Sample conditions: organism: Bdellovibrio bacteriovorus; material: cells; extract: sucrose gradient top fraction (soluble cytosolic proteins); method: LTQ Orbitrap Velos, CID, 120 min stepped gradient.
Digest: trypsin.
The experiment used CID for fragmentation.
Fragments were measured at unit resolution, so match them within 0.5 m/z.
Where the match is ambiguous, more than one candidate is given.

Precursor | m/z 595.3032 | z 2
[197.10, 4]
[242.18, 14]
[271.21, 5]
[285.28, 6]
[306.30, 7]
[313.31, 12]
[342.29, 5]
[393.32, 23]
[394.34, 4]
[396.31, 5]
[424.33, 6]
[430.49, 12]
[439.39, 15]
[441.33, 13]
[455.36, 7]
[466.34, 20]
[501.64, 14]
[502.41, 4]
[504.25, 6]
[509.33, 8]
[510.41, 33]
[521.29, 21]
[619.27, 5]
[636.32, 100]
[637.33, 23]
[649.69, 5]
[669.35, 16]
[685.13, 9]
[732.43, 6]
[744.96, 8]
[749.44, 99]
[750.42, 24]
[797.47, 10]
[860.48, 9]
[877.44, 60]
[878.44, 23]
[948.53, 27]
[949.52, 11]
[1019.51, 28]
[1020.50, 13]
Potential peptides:
1. VAAAQLDQSMR (confidence 99%)
Calculated mass: 1188.5921 Da
Mass error: -0.2 ppm
Explained intensity: 87%
Backbone bonds with an ion: 8 of 10
Species: Bdellovibrio bacteriovorus
Stretches of unproven order: V1-A2, M10-R11
Interpreted peaks:
[197.10, 4] (unknown)
[242.18, 14] (b3)
[271.21, 5] (unknown)
[285.28, 6] (a4)
[306.30, 7] (y2)
[313.31, 12] (b4)
[342.29, 5] (unknown)
[393.32, 23] (y3)
[394.34, 4] (y3 M+1)
[396.31, 5] (unknown)
[424.33, 6] (b5-NH3)
[430.49, 12] (y7-H2O++)
[439.39, 15] (y7++)
[441.33, 13] (b5)
[455.36, 7] (unknown)
[466.34, 20] (unknown)
[501.64, 14] (unknown)
[502.41, 4] (unknown)
[504.25, 6] (y4-NH3)
[509.33, 8] (unknown)
[510.41, 33] (y9++)
[521.29, 21] (y4)
[619.27, 5] (y5-NH3)
[636.32, 100] (y5)
[637.33, 23] (y5 M+1)
[649.69, 5] (unknown)
[669.35, 16] (b7)
[685.13, 9] (unknown)
[732.43, 6] (y6-NH3)
[744.96, 8] (unknown)
[749.44, 99] (y6)
[750.42, 24] (y6 M+1)
[797.47, 10] (b8)
[860.48, 9] (y7-NH3)
[877.44, 60] (y7)
[878.44, 23] (y7 M+1)
[948.53, 27] (y8)
[949.52, 11] (y8 M+1)
[1019.51, 28] (y9)
[1020.50, 13] (y9 M+1)